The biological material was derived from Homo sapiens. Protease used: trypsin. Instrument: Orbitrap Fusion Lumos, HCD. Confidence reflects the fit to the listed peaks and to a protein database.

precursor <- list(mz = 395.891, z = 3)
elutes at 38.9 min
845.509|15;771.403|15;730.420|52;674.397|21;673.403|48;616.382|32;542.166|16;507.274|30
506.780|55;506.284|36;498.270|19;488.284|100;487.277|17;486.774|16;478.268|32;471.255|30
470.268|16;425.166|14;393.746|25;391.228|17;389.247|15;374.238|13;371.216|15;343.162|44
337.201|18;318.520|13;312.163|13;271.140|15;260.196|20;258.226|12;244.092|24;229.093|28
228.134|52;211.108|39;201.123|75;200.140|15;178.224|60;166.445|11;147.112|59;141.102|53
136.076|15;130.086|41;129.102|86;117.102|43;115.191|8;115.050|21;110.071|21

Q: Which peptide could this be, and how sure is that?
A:
1) VQDIK[+114.0429]NNLK - firm, 99%

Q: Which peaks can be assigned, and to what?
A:
129.102 y1-18
130.086 y1-17
147.112 y1
200.140 a2
211.108 b2-17
228.134 b2
260.196 y2
343.162 b3
374.238 y3
470.268 y4-18
471.255 y4-17
488.284 y4
730.420 y5

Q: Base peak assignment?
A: m/z 488.284: y4, the last 4 residues (NNLK), charge 1+.